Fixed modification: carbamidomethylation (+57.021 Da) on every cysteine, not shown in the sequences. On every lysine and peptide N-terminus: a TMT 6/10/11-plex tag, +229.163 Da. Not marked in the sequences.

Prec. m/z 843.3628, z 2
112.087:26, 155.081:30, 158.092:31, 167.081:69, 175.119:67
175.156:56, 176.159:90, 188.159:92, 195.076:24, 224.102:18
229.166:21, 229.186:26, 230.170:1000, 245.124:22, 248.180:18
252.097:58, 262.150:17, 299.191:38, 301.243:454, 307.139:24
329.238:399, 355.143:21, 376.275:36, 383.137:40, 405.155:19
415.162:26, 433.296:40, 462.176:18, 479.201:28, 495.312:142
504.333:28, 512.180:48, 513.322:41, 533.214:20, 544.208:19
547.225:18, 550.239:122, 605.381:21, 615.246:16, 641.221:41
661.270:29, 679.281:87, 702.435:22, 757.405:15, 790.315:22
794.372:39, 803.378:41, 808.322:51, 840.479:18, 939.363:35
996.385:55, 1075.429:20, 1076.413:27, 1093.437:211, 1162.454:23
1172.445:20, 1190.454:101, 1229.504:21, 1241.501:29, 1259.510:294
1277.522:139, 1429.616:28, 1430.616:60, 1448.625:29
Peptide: VPS(ph)PGMEEAGCSR
Chance of being right: 99%
PTMs: phosphorylation on S3 | Chemical formula: C62[13C]4H110N18[15N]O26PS2 | Error: -2.5 ppm | Matched intensity: 71% | From protein: BRCA1-A complex subunit RAP80 (UIMC1, Q96RL1) | Residues: 651-663 | Species: Homo sapiens | Observed mass: 1684.711 Da
Labelled peaks:
imm. R-17: 112.087
int PG: 155.081
y1-17: 158.092
y1: 175.119
intact tag: 230.170
y2-17: 245.124
y2: 262.150
a1: 301.243
b1: 329.238
y3-17: 405.155
int PGME: 415.162
y4-17: 462.176
y4: 479.201
b3-98: 495.312
y5-17: 533.214
int PGMEE: 544.208
y10^2+: 547.225
y5: 550.239
int PGMEEA: 615.246
y6-18: 661.270
y6: 679.281
y7-18: 790.315
precursor-98^2+: 794.372
y7: 808.322
y8: 939.363
y9: 996.385
y10-18: 1075.429
y10-17: 1076.413
y10: 1093.437
y11-98: 1162.454
y12-98: 1259.510

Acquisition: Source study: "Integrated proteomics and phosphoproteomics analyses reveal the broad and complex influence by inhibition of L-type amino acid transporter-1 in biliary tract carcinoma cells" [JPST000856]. Sampled organism(s): Homo sapiens. For digestion, trypsin was used. The mass spectrometer used for acquisition was Q Exactive.